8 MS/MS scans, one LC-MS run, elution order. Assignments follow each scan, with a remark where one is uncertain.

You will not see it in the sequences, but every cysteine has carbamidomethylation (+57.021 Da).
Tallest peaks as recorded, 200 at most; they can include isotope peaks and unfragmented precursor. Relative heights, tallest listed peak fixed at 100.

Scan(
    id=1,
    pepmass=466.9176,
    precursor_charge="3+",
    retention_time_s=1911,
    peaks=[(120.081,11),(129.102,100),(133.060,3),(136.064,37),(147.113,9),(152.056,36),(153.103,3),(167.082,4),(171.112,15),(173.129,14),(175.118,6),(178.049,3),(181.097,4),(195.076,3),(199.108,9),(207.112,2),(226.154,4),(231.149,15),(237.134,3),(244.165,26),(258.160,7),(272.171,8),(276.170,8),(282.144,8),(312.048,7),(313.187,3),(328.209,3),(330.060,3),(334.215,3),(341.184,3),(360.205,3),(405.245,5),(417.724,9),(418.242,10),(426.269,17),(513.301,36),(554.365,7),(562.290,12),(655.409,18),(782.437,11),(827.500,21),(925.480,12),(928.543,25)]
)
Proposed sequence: KFPTTATKIS(+79.97)PK
Assignment confidence: confident, 99%
Chemical formula: C61H104N15O20P; Backbone bonds with an ion: 4 of 11; Source protein: Protein phosphatase 1 regulatory subunit 12A (PPP1R12A, O14974)
Peak assignments: imm(F) 120.08, y1-H2O 129.10, y1 147.11, y2-H2O 226.15, y2 244.17, b2-H2O 258.16, b2 276.17, y3-H3PO4 313.19, y6-H3PO4++ 328.21, y4-H3PO4 426.27, y10-H3PO4++ 513.30, y5-H3PO4 554.37, y10++ 562.29, y6-H3PO4 655.41, y8-H3PO4 827.50, y8 925.48, y9-H3PO4 928.54

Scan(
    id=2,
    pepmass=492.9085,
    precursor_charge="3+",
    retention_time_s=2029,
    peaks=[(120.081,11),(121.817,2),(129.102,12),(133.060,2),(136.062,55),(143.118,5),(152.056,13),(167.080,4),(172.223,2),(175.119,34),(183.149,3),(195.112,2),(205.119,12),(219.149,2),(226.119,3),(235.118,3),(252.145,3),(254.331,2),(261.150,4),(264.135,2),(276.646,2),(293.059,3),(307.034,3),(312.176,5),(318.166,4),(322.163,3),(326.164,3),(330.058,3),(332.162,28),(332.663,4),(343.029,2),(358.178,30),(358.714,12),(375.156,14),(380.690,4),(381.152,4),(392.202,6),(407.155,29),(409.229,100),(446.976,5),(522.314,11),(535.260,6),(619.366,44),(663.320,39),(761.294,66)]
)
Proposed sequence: (-17.03)-QT(+79.97)PSRQPPLPHR
Assignment confidence: fairly confident, 90%
Next best: (-17.03)-QTPS(+79.97)RQPPLPHR, doubtful, 5%
Chemical formula: C61H98N21O20P; Backbone bonds with an ion: 6 of 11; Source protein: KH domain-containing, RNA-binding, signal transduction-associated protein 1 (KHDRBS1, Q07666)
Peak assignments, assuming the first: y1 175.12, PP internal 195.11, y3++ 205.12, QP internal 226.12, PH internal 235.12, y2 312.18, b6-H3PO4++ 332.16, b6-H3PO4++ iso1 332.66, y6++ 358.71, b7-H3PO4++ 380.69, b6++ 381.15, y3-NH3 392.20, y3 409.23, y4 522.31, b5-H3PO4 535.26, y5 619.37, b6-H3PO4 663.32, b6 761.29

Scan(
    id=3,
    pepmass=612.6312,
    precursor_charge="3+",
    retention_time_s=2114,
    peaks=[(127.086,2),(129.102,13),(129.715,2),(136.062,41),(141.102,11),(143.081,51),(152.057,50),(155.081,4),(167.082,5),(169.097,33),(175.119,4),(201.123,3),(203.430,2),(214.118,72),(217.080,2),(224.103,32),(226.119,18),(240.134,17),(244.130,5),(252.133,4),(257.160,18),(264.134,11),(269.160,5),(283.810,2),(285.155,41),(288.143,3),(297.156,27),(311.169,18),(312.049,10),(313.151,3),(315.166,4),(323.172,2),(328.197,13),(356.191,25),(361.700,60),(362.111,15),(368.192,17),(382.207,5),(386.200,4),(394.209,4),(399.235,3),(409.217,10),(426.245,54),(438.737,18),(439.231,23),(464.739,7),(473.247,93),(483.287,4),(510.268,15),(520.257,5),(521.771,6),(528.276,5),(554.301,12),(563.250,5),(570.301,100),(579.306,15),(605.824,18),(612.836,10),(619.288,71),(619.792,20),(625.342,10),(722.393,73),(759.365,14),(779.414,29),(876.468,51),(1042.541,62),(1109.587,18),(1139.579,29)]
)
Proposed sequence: AAAAAATAPPS(+79.97)PGPAQPGPR
Assignment confidence: confident, 99%
Chemical formula: C76H123N24O27P; Backbone bonds with an ion: 13 of 19; Source protein: Sterile alpha motif domain-containing protein 1 (SAMD1, Q6SPF0)
Peak assignments: PG-CO internal 127.09, AP-CO internal 141.10, b2 143.08, PG internal 155.08, AP internal 169.10, y1 175.12, b3 214.12, QP internal 226.12, AAT internal 244.13, PGP internal 252.13, a4 257.16, b4 285.16, PAQ internal 297.16, AAAT internal 315.17, PGPA internal 323.17, a5 328.20, b5 356.19, y7++ 361.70, PPS(+79.97) internal 362.11, PAQP internal 394.21, b6-H2O 409.22, y4 426.25, y9++ 438.74, y10-H3PO4++ 473.25, b7-H2O 510.27, y11-H3PO4++ 521.77, b7 528.28, y5 554.30, y12-H3PO4++ 570.30, y13-H3PO4++ 605.82, y12++ 619.29, y12++ iso1 619.79, y6 625.34, y7 722.39, y8 779.41, y9 876.47, y11-H3PO4 1042.54

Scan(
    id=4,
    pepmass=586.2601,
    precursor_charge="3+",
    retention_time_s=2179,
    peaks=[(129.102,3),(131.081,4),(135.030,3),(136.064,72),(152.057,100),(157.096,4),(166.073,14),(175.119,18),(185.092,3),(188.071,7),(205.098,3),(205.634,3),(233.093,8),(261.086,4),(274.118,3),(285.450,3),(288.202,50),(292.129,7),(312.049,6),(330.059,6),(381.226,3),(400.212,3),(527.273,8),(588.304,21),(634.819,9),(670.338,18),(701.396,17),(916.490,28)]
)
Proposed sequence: SS(+79.97)YASQHSQLGQDLR
Assignment confidence: tentative, 40%
Next best: S(+79.97)SYASQHSQLGQDLR, tentative, 40%; SSY(+79.97)ASQHSQLGQDLR, doubtful, 15%
Source protein: Plakophilin-4 (PKP4, Q99569)
Peak assignments, assuming the first: y1 175.12, y2 288.20, y9++ 527.27, y5 588.30, y11++ 634.82, y12++ 670.34, y6 701.40, y8 916.49

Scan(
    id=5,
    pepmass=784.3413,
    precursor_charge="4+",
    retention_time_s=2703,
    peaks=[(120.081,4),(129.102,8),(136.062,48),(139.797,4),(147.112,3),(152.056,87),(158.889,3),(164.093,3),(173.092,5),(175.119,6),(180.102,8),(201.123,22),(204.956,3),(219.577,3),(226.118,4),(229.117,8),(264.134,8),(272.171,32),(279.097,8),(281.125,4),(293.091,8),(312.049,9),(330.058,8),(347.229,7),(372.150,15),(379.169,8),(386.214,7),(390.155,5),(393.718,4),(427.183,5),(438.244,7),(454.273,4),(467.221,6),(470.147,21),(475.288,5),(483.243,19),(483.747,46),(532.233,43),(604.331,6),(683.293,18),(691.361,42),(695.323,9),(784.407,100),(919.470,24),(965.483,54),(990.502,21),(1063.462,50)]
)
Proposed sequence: VES(+79.97)EESGDEEGKKHSS(+79.97)GIVADLSEQSLK
Assignment confidence: doubtful, 20%
Next best: VES(+79.97)EESGDEEGKKHS(+79.97)SGIVADLSEQSLK, doubtful, 20%; VES(+79.97)EES(+79.97)GDEEGKKHSSGIVADLSEQSLK, doubtful, 15%; VESEES(+79.97)GDEEGKKHSS(+79.97)GIVADLSEQSLK, doubtful, 10%
Peak assignments, assuming the first: y1-H2O 129.10, y1 147.11, a2 201.12, b2 229.12, y3 347.23, y7-H2O++ 393.72, b4-H3PO4 427.18, y4 475.29, y5 604.33, y6 691.36, y8 919.47, y9 990.50

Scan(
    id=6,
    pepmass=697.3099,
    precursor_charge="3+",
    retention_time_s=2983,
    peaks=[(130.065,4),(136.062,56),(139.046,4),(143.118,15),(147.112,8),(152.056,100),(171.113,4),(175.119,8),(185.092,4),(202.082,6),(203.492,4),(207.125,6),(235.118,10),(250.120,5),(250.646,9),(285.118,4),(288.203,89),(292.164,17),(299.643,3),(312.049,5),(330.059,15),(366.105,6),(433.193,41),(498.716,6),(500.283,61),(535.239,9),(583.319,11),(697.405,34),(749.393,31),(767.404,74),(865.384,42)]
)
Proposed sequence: GLPHWNSQSSMPST(+79.97)PDLR
Assignment confidence: fairly confident, 90%
Chemical formula: C86H133N26O31PS; Backbone bonds with an ion: 6 of 17; Source protein: FERM domain-containing protein 4A (FRMD4A, Q9P2Q2)
Peak assignments: a2 143.12, b2 171.11, y1 175.12, PS internal 185.09, NS internal 202.08, PH-CO internal 207.13, PH internal 235.12, y4++ 250.65, y2 288.20, y5-H3PO4++ 292.16, PST(+79.97) internal 366.11, y7++ 433.19, y8++ 498.72, y4 500.28, PHWN internal 535.24, y5-H3PO4 583.32, y7-H3PO4 767.40, y7 865.38

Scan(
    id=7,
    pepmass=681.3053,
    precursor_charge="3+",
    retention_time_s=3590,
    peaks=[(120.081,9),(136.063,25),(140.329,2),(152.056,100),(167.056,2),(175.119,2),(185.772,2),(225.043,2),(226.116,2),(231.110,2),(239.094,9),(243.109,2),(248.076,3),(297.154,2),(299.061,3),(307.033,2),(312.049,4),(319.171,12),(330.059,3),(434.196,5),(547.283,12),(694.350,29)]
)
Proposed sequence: FTSQGS(+79.97)YGVAGNVFIDSGR
Assignment confidence: doubtful, 25%
Next best: FT(+79.97)SQGSYGVAGNVFIDSGR, doubtful, 25%; FTS(+79.97)QGSYGVAGNVFIDSGR, doubtful, 20%; FTSQGSY(+79.97)GVAGNVFIDSGR, doubtful, 15%
Source protein: E3 ubiquitin-protein ligase Midline-1 (MID1, O15344)
Peak assignments, assuming the first: imm(F) 120.08, y1 175.12, b2-H2O 231.11, AGN internal 243.11, y3 319.17, y4 434.20, y5 547.28, y6 694.35

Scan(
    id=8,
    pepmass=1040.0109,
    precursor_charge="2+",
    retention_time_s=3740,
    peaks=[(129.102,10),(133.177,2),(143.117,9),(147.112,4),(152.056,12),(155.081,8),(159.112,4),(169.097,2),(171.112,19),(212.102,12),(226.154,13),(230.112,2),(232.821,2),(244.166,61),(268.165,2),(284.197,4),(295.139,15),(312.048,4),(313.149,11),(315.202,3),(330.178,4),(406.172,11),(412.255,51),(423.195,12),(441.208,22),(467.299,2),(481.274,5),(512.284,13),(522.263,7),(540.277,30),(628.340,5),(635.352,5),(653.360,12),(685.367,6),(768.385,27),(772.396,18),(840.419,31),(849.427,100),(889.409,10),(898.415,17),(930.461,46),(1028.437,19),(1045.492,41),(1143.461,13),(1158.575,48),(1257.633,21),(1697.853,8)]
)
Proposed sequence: GLLPGGTQVLDGTSGFS(+79.97)PAPK
Assignment confidence: confident, 99%
Chemical formula: C89H144N23O32P; Backbone bonds with an ion: 8 of 20; Source protein: Cyclin-L2 (CCNL2, Q96S94)
Peak assignments: y1-H2O 129.10, a2 143.12, y1 147.11, PG internal 155.08, PA internal 169.10, b2 171.11, PGG internal 212.10, y2-H2O 226.15, TQ internal 230.11, y2 244.17, LPG internal 268.17, b3 284.20, PGGT internal 313.15, y3 315.20, y4 412.26, PGGTQ internal 441.21, y5-H3PO4 481.27, PGGTQV internal 540.28, y6-H3PO4 628.34, y7-H3PO4 685.37, y8-H3PO4 772.40, y18-H3PO4++ 849.43, y18-H2O++ 889.41, y18++ 898.42, y10-H3PO4 930.46, y10 1028.44, y11-H3PO4 1045.49, y11 1143.46, y12-H3PO4 1158.58, y13-H3PO4 1257.63, y18-H3PO4 1697.85

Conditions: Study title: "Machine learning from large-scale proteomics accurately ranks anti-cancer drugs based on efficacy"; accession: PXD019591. Derived from Homo sapiens. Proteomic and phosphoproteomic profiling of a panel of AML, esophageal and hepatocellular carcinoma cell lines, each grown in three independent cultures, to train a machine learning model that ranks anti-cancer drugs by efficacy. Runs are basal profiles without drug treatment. Recorded for this sample: material: cancer cell line. Protein cleavage by trypsin. Note that the instrument was Q Exactive Plus.